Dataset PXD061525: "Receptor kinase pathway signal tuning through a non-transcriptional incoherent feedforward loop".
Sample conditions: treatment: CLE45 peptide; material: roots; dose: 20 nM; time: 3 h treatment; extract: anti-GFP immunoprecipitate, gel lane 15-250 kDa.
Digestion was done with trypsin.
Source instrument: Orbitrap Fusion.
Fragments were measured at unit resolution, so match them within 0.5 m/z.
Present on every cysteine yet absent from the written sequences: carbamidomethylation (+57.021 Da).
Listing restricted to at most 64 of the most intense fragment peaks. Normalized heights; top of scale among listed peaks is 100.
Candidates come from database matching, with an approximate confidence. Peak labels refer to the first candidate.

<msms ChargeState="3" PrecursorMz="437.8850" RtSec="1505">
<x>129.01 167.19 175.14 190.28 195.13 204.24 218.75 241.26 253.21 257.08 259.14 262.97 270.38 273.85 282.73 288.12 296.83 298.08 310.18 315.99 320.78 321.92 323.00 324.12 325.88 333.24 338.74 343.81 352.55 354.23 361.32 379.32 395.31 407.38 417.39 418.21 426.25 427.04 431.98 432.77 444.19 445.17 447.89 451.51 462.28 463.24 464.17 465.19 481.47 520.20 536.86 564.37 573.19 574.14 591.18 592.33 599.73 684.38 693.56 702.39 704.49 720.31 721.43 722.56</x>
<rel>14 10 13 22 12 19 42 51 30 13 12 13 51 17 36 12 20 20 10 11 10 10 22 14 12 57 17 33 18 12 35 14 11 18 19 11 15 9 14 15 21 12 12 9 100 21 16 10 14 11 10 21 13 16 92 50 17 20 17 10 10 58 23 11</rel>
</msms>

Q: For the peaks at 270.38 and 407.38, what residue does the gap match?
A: A difference of 137.00 is observed; it matches histidine (H), residue mass 137.06.

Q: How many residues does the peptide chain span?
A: Length: 11 residues.

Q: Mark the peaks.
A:
  462.28 y4
  591.18 y5
  720.31 y6
  333.24 y3
  241.26 b6+++
  270.38 b2
  253.21 b2-NH3
  463.24 y4 isotope
  204.24 b3++
  407.38 b3
  599.73 y10++
  379.32 a3
  175.14 y1

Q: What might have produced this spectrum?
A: LRHGQEEEASR
How sure: 0.99
Other candidates: none found

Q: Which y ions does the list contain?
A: y1, y3, y4, y5, y6 and y10.

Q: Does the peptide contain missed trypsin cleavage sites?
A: 1: after R2.

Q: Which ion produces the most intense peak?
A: Assignment for m/z 462.28: y4, i.e. the last 4 residues (EASR), charge 1+.